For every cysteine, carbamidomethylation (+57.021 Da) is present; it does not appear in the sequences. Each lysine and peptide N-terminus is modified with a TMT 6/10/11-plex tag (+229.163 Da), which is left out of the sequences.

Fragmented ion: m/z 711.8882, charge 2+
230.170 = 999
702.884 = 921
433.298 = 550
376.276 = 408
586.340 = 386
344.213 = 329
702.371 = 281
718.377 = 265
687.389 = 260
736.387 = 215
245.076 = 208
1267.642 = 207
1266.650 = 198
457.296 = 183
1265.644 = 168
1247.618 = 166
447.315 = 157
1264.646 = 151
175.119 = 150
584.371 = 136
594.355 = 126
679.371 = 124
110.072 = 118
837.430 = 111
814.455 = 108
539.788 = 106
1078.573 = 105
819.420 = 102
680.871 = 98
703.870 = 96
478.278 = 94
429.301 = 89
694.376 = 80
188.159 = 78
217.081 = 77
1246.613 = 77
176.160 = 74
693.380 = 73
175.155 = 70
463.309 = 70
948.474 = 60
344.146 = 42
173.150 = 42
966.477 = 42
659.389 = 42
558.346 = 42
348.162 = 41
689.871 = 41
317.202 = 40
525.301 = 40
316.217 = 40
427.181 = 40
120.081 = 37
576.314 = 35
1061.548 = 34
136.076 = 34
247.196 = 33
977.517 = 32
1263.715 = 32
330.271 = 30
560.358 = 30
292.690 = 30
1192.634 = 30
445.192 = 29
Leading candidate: NLETP[Oxidation]SCK
Confidence: 70%
Lower-ranked matches: other 30%
Measured neutral mass: 1421.762 Da
Labelled peaks: 230.170 -> cleaved tag, 316.217 -> a1+, 344.146 -> int(ETP[Oxidation]), 344.213 -> b1+, 376.276 -> y1+, 429.301 -> a2+, 457.296 -> b2+, 558.346 -> a3+, 586.340 -> b3+, 659.389 -> a4+, 687.389 -> b4+, 702.884 -> p-H2O++, 718.377 -> y4-H2O+, 736.387 -> y4+, 819.420 -> y5-H2O+, 837.430 -> y5+, 948.474 -> y6-H2O+, 966.477 -> y6+, 1061.548 -> y7-H2O+

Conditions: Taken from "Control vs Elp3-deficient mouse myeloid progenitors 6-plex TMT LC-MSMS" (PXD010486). This sample is of Mus musculus origin. FACS-sorted Lin- Sca1- Kit+ cells; RIPA lysis, methanol-chloroform precipitation, TCEP/iodoacetamide, trypsin; TMT 6-plex labelling, offline C18 reversed-phase fractionation into 10 pools; nanoLC C18, Q Exactive Plus, top-20 DDA HCD. Conditions of this sample: material: bone marrow myeloid progenitor cells (Lineage- Sca1- Kit+); genotypes mixed: control (Elp3 floxed) and Elp3-deficient (Elp3 floxed vav-iCre), 3 each. Digest: trypsin.